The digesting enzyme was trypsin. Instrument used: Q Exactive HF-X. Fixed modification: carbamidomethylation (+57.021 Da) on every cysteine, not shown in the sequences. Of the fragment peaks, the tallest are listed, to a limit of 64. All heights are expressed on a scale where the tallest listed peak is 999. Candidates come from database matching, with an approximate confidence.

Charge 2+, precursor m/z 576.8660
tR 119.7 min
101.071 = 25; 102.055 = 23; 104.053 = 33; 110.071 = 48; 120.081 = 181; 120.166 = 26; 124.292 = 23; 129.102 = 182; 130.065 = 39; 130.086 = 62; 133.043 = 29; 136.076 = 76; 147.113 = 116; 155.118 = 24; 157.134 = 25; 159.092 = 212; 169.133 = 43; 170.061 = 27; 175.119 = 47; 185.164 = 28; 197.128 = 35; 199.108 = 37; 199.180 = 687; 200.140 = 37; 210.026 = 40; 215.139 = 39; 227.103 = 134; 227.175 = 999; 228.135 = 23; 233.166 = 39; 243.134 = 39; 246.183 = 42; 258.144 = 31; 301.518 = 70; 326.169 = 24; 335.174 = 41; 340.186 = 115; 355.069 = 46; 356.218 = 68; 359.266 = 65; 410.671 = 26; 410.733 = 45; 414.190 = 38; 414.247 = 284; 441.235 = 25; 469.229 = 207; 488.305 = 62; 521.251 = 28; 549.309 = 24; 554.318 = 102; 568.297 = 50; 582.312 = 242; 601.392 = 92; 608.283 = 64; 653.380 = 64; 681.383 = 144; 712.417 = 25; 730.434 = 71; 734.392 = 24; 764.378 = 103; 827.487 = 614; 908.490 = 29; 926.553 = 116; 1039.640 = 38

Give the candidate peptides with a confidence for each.
1) ILVPELELVK (almost certain)

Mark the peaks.
102.055,Imm-E
129.102,y1-H2O
130.086,y1-NH3
147.113,y1
169.133,internal VP-CO
197.128,internal VP
199.108,internal PE-CO
199.180,a2
215.139,internal EL-CO
227.103,internal PE
227.175,b2
243.134,internal EL
246.183,y2
326.169,internal VPE
340.186,internal PEL
356.218,internal LEL
359.266,y3
414.247,y7++
469.229,internal PELE
488.305,y4
582.312,internal PELEL
601.392,y5
681.383,internal PELELV
712.417,y6-H2O
730.434,y6
827.487,y7
926.553,y8
1039.640,y9